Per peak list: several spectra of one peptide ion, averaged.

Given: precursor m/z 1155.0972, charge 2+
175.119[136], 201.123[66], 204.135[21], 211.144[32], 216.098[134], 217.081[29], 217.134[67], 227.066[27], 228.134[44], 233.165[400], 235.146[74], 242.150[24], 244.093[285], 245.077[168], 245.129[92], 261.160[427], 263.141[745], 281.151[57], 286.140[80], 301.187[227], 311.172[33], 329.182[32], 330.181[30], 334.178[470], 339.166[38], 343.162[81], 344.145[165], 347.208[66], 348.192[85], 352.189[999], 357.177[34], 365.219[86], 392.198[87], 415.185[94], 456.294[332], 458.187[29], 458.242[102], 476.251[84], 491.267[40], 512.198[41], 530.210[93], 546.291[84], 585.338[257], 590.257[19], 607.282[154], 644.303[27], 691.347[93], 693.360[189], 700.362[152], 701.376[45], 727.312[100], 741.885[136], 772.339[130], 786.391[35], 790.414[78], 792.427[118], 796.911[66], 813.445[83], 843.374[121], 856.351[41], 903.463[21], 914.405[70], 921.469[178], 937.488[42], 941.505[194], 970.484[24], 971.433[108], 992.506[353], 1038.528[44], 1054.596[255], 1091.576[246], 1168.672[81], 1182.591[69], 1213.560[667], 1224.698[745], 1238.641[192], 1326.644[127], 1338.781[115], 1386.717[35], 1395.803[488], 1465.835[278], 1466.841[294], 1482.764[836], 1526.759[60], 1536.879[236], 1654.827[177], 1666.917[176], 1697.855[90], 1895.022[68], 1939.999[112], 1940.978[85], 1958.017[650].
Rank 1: DEVADLEAAGIGIIQ(deam)IDEPALR
Reliability: 99%
PTMs: deamidation on Q15
Chemical formula: C100H165N25O37
Matched intensity: 23%
Organism: Escherichia coli
Order not fixed by the main ion series: D1-E2, I11-G12, I13-Q15, P19-L21
Explained peaks: 1395.803 [y13]; 456.294 [y4]; 1466.841 [y14]; 585.338 [y5]; 1666.917 [y16]; 245.077 [b2]; 344.145 [b3]; 700.362 [y6]; 175.119 [y1]; 772.339 [b7]; 843.374 [b8]; 1338.781 [y12]; 971.433 [b10]; 415.185 [b4]; 530.210 [b5]; 813.445 [y7]; 1168.672 [y10]; 286.140 [internal-VAD]; 914.405 [b9]; 1895.022 [y18]; 701.376 [y6 M+1]; 1038.528 [y9-17]; 228.134 [internal-GIG]; 512.198 [b5-18]; 217.081 [a2]; 227.066 [b2-18]; 242.150 [internal-AGI]

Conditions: The origin of the sample is Escherichia coli. The spectra were recorded with HCD fragmentation.